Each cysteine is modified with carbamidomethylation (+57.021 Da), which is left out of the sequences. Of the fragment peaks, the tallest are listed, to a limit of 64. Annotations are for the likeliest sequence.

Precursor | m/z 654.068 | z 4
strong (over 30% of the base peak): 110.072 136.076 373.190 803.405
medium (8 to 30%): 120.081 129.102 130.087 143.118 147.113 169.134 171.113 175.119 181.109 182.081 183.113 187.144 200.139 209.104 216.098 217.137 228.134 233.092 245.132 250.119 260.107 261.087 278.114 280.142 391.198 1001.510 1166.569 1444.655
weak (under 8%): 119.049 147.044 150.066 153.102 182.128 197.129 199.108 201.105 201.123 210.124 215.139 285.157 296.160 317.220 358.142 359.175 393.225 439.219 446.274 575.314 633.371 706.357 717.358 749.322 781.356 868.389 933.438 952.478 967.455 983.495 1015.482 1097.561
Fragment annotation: imm(H) at 110.072 | imm(Y) at 136.076 | int(VA-CO) at 143.118 | int(VA) at 171.113 | y1 at 175.119 | a2 at 181.109 | int(PT) at 199.108 | b2 at 209.104 | b3 at 280.142 | int(PPT) at 296.160 | int(PME) at 358.142 | b4 at 393.225 | y4 at 446.274 | y5 at 575.314 | y6 at 706.357 | y7 at 803.405 | b9 at 952.478 | y9-H2O at 983.495 | y9 at 1001.510 | b11 at 1166.569 | b13 at 1444.655
Assignment: HAALLHDHGVDYDAPPTPMEVATR - 99%
Modified residues: none; Intensity explained: 44%; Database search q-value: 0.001; Protein match: Helicase domino (LOC118266794, A0A9R0F3K4); Measured neutral mass: 2612.243 Da; Stretches of unproven order: H1-A2, L5-G9, V10-D11, Y12-D13, A14-P15, P16-T17, V21-T23

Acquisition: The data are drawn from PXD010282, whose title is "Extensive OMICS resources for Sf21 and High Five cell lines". The study covers Spodoptera frugiperda and Trichoplusia ni. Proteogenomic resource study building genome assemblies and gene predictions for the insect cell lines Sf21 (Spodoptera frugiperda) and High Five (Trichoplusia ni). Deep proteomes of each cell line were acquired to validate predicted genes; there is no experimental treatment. Enzyme: trypsin. Multiply charged fragments may be listed at their singly charged m/z, since the data were charge-deconvoluted.